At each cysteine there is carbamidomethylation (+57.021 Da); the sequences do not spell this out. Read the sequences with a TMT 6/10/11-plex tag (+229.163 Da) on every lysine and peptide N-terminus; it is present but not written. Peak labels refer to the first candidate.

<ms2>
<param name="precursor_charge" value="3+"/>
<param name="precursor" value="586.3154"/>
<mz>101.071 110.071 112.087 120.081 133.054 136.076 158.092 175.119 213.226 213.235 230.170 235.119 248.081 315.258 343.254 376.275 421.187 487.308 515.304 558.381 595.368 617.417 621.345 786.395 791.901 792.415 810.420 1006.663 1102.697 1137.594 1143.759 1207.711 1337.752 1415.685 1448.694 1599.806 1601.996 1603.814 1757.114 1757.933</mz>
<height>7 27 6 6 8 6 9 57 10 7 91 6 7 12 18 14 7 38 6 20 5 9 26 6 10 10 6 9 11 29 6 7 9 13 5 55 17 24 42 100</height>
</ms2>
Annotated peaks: 175.119 -> y1 +R; 421.187 -> y3 +MD; 343.254 -> b1 +I; 621.345 -> b3 +YD; 1207.711 -> b6 +TQK; 158.092 -> y1-NH3; 315.258 -> a1; 101.071 -> immonium Q; 112.087 -> immonium R-NH3; 136.076 -> immonium Y; 230.170 -> whole tag
Possible sequences: {"IYDTQKEMDR": 0.99}
Modified residues: only the fixed ones
Theoretical neutral mass: 1755.9231 Da
Organism: Homo sapiens
Precursor neutral mass: 1755.924 Da

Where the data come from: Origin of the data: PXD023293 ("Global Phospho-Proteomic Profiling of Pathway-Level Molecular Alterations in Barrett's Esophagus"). The specimen is from Homo sapiens. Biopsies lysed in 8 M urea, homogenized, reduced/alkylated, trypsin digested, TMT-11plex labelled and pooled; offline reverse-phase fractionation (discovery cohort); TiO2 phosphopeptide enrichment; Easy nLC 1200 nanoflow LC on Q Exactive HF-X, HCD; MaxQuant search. Recorded for this sample: material: esophageal biopsy; multiplexed: Barrett's esophagus, paired adjacent normal and non-Barrett's control biopsies. Digestion: trypsin. The data come from Q Exactive HF-X. Where isotope peaks gave a fragment's charge, it was converted to its singly charged m/z.